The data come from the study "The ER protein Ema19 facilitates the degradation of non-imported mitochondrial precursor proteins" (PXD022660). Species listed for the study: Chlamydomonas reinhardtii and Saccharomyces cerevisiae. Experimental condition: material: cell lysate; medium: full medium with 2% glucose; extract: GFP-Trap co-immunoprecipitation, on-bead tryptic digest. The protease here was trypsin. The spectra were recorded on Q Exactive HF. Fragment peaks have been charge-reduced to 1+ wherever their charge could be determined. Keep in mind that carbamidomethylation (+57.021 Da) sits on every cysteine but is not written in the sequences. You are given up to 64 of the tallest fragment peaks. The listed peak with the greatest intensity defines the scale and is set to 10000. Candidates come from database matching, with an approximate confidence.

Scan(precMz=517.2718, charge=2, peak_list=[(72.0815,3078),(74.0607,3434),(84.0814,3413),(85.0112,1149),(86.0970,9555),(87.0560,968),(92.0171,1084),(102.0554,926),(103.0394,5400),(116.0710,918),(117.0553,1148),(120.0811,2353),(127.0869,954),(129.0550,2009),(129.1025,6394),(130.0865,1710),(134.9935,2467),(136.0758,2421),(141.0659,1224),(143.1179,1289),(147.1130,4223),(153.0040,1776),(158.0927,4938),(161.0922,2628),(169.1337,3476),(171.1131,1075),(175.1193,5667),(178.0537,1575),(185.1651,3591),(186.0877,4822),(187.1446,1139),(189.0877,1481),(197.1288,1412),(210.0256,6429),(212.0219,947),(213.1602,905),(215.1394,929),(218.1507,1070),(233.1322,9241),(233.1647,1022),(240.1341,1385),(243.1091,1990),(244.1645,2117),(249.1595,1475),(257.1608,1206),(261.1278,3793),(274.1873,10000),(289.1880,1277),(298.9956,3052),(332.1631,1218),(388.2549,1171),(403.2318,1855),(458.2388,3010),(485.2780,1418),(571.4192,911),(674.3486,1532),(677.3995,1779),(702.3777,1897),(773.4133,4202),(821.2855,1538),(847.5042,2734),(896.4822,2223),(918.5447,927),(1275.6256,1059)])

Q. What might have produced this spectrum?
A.
* M[+15.9949]LAAQDVAAK | 99%

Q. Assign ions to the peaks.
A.
ion	m/z
immonium V	72.0815
immonium K-NH3	84.0814
immonium L/I	86.0970
y1-H2O	129.1025
y1-NH3	130.0865
y1	147.1130
b2-CH4SO	197.1288
y2	218.1507
a2	233.1322
b2	261.1278
y3	289.1880
b3	332.1631
y4	388.2549
y5-H2O	485.2780
y7	702.3777
y8	773.4133

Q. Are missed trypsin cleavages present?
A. Missed sites: 0.